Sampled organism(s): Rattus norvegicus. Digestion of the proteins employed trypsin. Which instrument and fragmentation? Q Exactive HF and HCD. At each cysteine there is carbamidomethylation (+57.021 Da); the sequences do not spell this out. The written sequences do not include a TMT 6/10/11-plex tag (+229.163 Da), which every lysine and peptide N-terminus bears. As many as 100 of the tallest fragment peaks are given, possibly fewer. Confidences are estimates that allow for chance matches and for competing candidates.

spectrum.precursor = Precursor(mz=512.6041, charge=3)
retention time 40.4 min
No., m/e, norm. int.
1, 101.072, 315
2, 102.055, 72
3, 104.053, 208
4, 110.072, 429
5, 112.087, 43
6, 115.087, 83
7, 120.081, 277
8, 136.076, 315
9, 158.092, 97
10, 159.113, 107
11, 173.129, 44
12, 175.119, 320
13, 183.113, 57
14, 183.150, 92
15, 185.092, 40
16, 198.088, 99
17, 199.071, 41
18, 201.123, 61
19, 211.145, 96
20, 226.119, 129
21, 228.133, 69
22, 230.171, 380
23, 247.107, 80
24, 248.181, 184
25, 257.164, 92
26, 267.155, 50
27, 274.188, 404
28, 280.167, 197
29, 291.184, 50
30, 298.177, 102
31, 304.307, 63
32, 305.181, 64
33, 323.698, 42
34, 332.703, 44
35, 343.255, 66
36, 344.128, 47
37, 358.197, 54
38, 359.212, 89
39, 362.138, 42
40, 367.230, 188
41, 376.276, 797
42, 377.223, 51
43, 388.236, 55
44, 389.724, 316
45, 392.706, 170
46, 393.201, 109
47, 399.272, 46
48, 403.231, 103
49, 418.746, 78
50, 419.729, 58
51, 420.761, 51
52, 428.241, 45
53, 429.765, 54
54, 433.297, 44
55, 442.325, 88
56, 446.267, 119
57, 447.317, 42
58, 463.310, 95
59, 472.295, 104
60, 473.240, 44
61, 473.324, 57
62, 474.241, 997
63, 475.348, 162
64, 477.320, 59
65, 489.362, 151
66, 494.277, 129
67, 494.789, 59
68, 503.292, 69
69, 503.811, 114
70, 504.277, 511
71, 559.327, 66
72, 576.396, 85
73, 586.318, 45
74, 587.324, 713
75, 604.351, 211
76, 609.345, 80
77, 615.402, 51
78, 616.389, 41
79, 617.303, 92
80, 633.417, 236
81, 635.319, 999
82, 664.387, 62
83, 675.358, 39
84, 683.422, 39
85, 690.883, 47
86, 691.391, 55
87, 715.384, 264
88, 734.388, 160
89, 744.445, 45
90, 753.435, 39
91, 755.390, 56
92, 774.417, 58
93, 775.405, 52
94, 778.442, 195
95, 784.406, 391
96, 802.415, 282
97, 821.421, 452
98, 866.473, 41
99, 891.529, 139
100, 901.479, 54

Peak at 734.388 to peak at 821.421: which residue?
They sit 87.033 apart, and that matches serine (S) (residue mass 87.032).

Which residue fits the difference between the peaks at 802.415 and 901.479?
Gap: 99.064 | Match: valine (V) | Residue mass: 99.068

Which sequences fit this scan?
EDIQSVMTEVR (secure, 99%)

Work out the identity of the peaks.
mz,ion
175.119,y(1)
274.188,y(2)
403.231,y(3)
504.277,y(4)
635.319,y(5)
734.388,y(6)
821.421,y(7)
393.201,y(10)^3+
359.212,b(1)
474.241,b(2)
587.324,b(3)
715.384,b(4)
802.415,b(5)
901.479,b(6)
158.092,y(1)-17
257.164,y(2)-17
617.303,y(5)-18
784.406,b(5)-18
559.327,a(3)
774.417,a(5)
344.128,int. MTE-18
362.138,int. MTE
101.072,imm(Q)
102.055,imm(E)
104.053,imm(M)
112.087,imm(R-17)
230.171,cleaved tag
Further peaks fit a co-eluting peptide: HPSLNIPLSPQGTVK (4+), giving y(1) 376.276, y(2) 475.348, y(3) 576.396, y(4) 633.417, b(5) 778.442, b(6) 891.529